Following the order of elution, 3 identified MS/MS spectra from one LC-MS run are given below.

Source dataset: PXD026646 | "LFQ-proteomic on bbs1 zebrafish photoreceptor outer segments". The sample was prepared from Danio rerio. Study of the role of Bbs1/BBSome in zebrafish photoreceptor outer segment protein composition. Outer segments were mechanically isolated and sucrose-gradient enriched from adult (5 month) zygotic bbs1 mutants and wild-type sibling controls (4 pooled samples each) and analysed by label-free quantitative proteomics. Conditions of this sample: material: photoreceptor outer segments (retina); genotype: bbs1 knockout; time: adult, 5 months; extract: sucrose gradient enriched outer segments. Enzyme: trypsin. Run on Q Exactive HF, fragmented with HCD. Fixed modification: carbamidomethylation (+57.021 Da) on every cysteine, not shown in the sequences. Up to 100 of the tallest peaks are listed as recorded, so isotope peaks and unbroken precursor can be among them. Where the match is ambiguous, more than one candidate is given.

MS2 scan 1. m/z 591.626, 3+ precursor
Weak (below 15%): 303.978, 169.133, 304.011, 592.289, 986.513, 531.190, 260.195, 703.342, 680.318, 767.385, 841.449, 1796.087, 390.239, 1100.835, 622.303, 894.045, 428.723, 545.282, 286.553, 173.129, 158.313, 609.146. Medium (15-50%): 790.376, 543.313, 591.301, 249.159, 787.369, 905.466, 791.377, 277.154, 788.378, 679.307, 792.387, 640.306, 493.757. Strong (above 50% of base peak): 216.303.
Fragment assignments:
260.195 y2
493.757 y9 2+
543.313 y5
622.303 b6-H2O
640.306 b6
703.342 y6
787.369 b7
788.378 b7 13C
790.376 y7
791.377 y7 13C
792.387 y7 13C2
986.513 y9
Candidate sequences: {"NTSHTVFPVSCPADLK": "fairly confident, 90%"}
Theoretical neutral mass: 1771.8563 Da
Explained intensity: 38%
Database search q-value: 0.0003
Organism: Danio rerio
Observed mass: 1771.856 Da

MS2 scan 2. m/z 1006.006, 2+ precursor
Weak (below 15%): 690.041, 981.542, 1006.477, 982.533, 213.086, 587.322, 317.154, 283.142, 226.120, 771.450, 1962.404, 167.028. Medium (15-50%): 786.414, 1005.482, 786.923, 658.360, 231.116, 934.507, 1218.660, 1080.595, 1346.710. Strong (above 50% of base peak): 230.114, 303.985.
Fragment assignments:
283.142 a2
587.322 y5
658.360 y6
771.450 y7
786.414 y14 2+
786.923 y14 2+ 13C
934.507 y8
1218.660 y11
1346.710 y12
Candidate sequences: {"FYEPQQGNIYIAGQNIR": "fairly confident, 90%"}
Theoretical neutral mass: 2009.9959 Da
Explained intensity: 36%
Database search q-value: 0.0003
Organism: Danio rerio
Observed mass: 2009.997 Da

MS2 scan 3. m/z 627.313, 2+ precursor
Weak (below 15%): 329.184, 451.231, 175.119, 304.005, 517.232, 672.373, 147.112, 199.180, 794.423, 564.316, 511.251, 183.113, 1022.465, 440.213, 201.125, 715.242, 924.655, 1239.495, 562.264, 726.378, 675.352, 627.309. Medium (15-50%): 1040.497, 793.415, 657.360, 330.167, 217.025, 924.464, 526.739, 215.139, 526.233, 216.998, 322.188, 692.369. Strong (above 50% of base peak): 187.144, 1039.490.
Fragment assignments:
175.119 y1
187.144 a2
215.139 b2
322.188 y2
330.167 b3
451.231 y3
564.316 y4
675.352 y5-NH3
692.369 y5
793.415 y6
794.423 y6 13C
924.464 y7
1022.465 y8-NH3
1039.490 y8
1040.497 y8 13C
Candidate sequences: {"TLDMTQIEFR": "confident, 99%"}
Theoretical neutral mass: 1252.6122 Da
Explained intensity: 65%
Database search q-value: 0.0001
Organism: Danio rerio
Observed mass: 1252.611 Da